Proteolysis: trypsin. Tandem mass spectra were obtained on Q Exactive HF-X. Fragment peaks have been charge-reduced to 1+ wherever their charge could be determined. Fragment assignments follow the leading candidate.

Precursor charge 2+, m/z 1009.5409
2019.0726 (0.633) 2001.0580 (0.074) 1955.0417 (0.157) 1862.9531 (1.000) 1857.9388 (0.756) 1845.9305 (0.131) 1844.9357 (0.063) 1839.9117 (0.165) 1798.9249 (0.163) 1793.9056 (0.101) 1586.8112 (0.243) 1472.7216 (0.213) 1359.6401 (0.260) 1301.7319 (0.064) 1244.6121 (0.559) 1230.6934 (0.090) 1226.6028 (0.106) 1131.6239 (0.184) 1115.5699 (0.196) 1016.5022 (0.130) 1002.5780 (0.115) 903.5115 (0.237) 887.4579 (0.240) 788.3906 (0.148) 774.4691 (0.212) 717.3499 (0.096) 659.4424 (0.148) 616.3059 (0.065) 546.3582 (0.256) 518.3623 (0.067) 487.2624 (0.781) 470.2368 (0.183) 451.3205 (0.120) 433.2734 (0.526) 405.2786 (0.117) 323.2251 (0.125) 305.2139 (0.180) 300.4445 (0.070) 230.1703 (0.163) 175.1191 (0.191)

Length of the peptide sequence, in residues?
16 residues long.

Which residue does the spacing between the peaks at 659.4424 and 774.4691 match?
gap=115.0267; residue=aspartate (D); residue mass=115.0269

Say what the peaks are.
y5 487.2624
y12 1244.6121
b1 433.2734
y13 1359.6401
b2 546.3582
y9 887.4579
b5 903.5115
y14 1472.7216
b4 774.4691
y11 1115.5699
y1 175.1191
b7 1131.6239
y5-NH3 470.2368
tag ion 305.2139
b3 659.4424
y8 788.3906
y10 1016.5022
a1 405.2786
b6 1002.5780
y12-H2O 1226.6028
y7 717.3499
b8 1230.6934
a2 518.3623
y6 616.3059
b9 1301.7319

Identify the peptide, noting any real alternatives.
1. (+304.21)-QLLDEVEVATEPAGSR - 99%

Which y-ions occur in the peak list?
y1, y5, y6, y7, y8, y9, y10, y11, y12, y13 and y14.

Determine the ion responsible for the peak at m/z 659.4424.
What appears at m/z 659.4424 is b3, namely the first 3 residues (QLL), charge 1+.

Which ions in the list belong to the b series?
b1, b2, b3, b4, b5, b6, b7, b8 and b9.